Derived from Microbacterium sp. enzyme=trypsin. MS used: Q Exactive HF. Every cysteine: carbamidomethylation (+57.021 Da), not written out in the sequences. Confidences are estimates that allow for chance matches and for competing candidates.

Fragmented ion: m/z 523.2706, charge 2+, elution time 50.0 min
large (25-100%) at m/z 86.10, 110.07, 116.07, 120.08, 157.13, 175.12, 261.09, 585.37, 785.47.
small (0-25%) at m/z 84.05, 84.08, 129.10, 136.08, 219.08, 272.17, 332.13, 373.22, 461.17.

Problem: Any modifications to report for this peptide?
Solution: Yes. What should be reported: acetylation on the N-terminus and oxidation on M2.

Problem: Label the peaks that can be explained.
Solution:
y1+	175.12
y2+	272.17
y3+	373.22
y5+	585.37
b2+	261.09
b3+	332.13
b4+	461.17
int M(+15.99)A	219.08
immonium E-H2O	84.05
immonium L/I	86.10

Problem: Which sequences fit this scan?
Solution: (+42.01)-AM(+15.99)AEVLTPR
Confidence: almost certain, 99%

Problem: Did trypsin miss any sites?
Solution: Missed sites: 0.

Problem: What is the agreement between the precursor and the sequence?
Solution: Since the calculated m/z is 523.2710, the error works out to -0.7 ppm.

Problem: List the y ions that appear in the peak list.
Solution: y1, y2, y3 and y5.